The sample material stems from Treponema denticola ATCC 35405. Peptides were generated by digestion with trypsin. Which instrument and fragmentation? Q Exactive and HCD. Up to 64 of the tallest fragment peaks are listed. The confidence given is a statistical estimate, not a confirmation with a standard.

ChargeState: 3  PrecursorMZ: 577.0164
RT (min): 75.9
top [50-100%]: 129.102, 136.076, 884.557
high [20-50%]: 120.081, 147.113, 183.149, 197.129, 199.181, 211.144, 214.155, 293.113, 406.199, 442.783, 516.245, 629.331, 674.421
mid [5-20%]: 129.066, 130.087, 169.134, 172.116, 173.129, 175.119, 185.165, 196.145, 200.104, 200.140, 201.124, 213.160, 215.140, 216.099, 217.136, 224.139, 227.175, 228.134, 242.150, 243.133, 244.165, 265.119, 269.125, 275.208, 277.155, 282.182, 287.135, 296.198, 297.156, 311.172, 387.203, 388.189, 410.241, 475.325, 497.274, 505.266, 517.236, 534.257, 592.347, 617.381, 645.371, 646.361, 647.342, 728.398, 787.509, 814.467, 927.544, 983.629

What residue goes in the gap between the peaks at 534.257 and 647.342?
Gap: 113.085 | Match: leucine or isoleucine (L/I) | Residue mass: 113.084

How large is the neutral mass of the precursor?
Neutral mass: 1728.027 Da; formula: (m/z − 1.00728) × 3.

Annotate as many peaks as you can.
147.113 is y1, 275.208 is y2, 475.325 is y4, 674.421 is y6, 787.509 is y7, 884.557 is y8, 442.783 is y8^2, 983.629 is y9, 242.150 is b2, 534.257 is b4, 647.342 is b5, 129.102 is y1-18, 130.087 is y1-17, 224.139 is b2-18, 387.203 is b3-18, 388.189 is b3-17, 516.245 is b4-18, 517.236 is b4-17, 629.331 is b5-18, 728.398 is b6-18, 214.155 is a2, 169.134 is VP-28 internal, 173.129 is SL-28 internal, 183.149 is PI-28 internal, 185.165 is LV-28 internal, 197.129 is VP internal, 200.104 is AQ internal, 201.124 is SL internal, 211.144 is PI internal, 213.160 is LV internal, 215.140 is EL-28 internal, 216.099 is QS internal, 243.133 is EL internal, 265.119 is YE-28 internal, 269.125 is AQS-18 internal, 277.155 is IY internal, 282.182 is PIA internal, 287.135 is AQS internal, 293.113 is YE internal, 296.198 is VVP internal, 406.199 is IYE internal, 410.241 is PIAQ internal, 497.274 is PIAQS internal, 505.266 is YELV internal, 136.076 is immonium Y

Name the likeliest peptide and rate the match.
QIYELVVPIAQSLKK (99%)

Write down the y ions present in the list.
y1, y2, y4, y6, y7, y8 and y9.

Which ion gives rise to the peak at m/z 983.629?
The ion at m/z 983.629 is y9, corresponding to the last 9 residues (VPIAQSLKK), charge 1+.